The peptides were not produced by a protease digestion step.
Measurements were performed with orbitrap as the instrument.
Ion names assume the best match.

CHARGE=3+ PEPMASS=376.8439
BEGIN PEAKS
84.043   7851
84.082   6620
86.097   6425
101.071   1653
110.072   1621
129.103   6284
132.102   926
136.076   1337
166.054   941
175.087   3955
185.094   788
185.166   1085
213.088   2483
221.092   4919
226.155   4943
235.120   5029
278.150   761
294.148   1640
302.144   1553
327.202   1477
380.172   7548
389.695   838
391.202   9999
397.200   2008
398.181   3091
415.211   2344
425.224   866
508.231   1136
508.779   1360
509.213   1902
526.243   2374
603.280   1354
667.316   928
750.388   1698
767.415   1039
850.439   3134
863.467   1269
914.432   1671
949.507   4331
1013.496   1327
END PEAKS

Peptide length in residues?
9 residues.

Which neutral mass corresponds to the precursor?
Applying (m/z − 1.00728) × 3 yields 1127.510 Da.

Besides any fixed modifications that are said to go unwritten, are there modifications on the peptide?
The answer is yes: oxidation on M9.

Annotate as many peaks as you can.
166.054 = y1+; 294.148 = y2+; 391.202 = y3+; 603.280 = y5+; 302.144 = y5++; 235.120 = b2+; 398.181 = b3+; 526.243 = b4+; 327.202 = y3-CH4SO+; 380.172 = b3-H2O+; 508.231 = b4-H2O+; 509.213 = b4-NH3+; 84.082 = immonium K-NH3; 101.071 = immonium Q; 110.072 = immonium H; 136.076 = immonium Y

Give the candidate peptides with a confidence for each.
{"HPYQPDPKM(ox)": 0.99}

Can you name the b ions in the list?
b2, b3 and b4.

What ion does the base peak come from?
Ion: y3+. m/z: 391.202. Corresponds to the last 3 residues (PKM), charge 1+.

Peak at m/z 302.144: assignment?
m/z 302.144: y5++, the last 5 residues (PDPKM), charge 2+.

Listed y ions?
y1, y2, y3 and y5.